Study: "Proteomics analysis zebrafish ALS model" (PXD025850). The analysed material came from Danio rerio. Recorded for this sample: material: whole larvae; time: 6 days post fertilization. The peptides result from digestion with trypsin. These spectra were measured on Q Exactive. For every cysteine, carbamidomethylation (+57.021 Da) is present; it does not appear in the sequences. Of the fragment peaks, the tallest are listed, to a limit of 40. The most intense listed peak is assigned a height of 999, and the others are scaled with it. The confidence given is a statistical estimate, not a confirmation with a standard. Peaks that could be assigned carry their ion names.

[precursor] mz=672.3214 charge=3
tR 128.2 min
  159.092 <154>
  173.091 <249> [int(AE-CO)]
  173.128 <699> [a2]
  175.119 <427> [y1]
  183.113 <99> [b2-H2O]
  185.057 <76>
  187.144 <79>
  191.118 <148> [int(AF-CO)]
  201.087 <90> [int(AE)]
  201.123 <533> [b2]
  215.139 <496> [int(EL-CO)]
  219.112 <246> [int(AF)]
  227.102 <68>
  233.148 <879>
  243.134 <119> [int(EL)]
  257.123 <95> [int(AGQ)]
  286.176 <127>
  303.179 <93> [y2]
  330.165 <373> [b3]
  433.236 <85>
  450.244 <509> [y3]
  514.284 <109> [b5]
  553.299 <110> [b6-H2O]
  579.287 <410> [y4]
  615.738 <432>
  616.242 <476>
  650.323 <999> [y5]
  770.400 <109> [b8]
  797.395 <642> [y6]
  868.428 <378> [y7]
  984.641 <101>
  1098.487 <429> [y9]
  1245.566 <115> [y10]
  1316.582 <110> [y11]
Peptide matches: {"TVELAGQAFDDAFAEFQR": "99%"}
Modified residues: none
Chemical formula: C90H131N23O30
Theoretical neutral mass: 2013.9432 Da
Precursor mass error: -0.4 ppm
Bonds covered: 13 of 17
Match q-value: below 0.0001
Source protein: Myomesin-1 (myom1b, A0A8M6Z7G3)
Order taken from the database: T1-V2, L4-A5, G6-Q7